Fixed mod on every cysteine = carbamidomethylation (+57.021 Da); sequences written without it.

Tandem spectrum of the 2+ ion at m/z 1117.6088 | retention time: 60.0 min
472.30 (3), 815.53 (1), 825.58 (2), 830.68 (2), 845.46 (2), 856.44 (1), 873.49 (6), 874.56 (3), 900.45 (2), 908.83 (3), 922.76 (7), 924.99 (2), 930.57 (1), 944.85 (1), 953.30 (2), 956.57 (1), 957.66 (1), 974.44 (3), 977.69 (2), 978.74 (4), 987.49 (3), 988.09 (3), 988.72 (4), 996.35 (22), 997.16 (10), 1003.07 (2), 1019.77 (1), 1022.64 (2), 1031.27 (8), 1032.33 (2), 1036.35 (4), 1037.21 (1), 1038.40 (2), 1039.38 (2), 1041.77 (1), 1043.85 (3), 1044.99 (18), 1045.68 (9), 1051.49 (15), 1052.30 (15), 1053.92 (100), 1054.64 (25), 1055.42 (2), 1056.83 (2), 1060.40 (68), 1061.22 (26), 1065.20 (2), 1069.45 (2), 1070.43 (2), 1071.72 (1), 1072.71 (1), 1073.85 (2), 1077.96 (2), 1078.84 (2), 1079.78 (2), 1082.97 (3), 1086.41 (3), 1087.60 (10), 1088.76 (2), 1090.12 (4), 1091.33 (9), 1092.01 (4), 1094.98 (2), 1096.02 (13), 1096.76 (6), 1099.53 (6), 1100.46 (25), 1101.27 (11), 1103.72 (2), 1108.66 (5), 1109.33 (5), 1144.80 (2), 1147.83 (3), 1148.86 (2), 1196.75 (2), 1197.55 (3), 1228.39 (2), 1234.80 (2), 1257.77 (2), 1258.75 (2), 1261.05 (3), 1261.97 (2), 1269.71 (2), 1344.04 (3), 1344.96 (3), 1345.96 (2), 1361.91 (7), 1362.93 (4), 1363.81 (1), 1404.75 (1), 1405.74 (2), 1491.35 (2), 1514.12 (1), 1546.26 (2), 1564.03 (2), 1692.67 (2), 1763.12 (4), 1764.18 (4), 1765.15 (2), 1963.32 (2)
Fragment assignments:
977.69: y8
1147.83: y10
1261.05: y11
1361.91: y12
1763.12: y16
1963.32: y18
1060.40: y19^2
472.30: b4
873.49: b8
974.44: b9
1087.60: b10
1144.80: b11
1044.99: b19^2
1073.85: y9-NH3
1344.04: y12-H2O
1051.49: y19-H2O^2
1070.43: b10-NH3
1108.66: prec-H2O^2
874.56: b8 M+1
1088.76: b10 M+1
1148.86: y10 M+1
1261.97: y11 M+1
1362.93: y12 M+1
1764.18: y16 M+1
Sequence: DRAEASNETIGLFGLLRMLK (highly likely, 90%)
PTMs: none
Molecular formula: C97H164N28O30S
Monoisotopic mass: 2233.1889 Da
Matched intensity: 29%
Backbone bonds with an ion: 9 of 19
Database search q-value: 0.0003
From protein: Uncharacterized protein YjlC (yjlC, O34633)
Protein positions: 96-115
Taxon: Bacillus subtilis
Stretches of unproven order: A3-E4, A5-E8, F13-L19

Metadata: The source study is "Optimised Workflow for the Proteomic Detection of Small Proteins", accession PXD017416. The specimen is from Bacillus subtilis subsp. subtilis str. 168. Sample details: strain: 168 trp+; material: cells (intracellular proteins); extract: Lys-C digest; method: LTQ Orbitrap Elite, CID. How were the ions fragmented? By CID. The fragment scans are low resolution (about ±0.5 m/z).